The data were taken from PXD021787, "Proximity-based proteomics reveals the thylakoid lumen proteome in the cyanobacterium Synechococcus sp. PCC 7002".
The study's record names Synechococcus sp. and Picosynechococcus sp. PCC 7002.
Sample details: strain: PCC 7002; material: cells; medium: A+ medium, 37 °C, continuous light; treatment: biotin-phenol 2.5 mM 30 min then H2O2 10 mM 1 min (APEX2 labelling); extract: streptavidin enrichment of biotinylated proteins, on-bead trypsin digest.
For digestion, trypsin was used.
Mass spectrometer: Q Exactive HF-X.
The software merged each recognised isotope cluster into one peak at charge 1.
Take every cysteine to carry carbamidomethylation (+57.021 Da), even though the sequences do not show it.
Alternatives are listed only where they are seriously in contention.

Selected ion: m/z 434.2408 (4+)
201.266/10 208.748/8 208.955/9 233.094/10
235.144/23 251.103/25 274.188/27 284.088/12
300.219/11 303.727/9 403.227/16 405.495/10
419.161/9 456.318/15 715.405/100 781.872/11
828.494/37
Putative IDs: {"EGDYVTIKLPSKEVR": 0.90}
Elemental formula: C77H128N20O25
Theoretical neutral mass: 1732.9359 Da
Error: -1.1 ppm
Matched intensity: 61%
Backbone bonds with an ion: 4 of 14
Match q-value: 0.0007
From protein: Large ribosomal subunit protein uL2 (rplB, B1XJT6)
Location: 168-182
Order taken from the database: E1-K8, P10-K12, V14-R15
Fragment annotation:
201.266/10 [unassigned] 208.748/8 [unassigned] 208.955/9 [unassigned] 233.094/10 [unassigned]
235.144/23 [unassigned] 251.103/25 [unassigned] 274.188/27 [y2] 284.088/12 [b3-18]
300.219/11 [unassigned] 303.727/9 [unassigned] 403.227/16 [y3] 405.495/10 [unassigned]
419.161/9 [unassigned] 456.318/15 [internal TIKL] 715.405/100 [y6] 781.872/11 [unassigned]
828.494/37 [y7]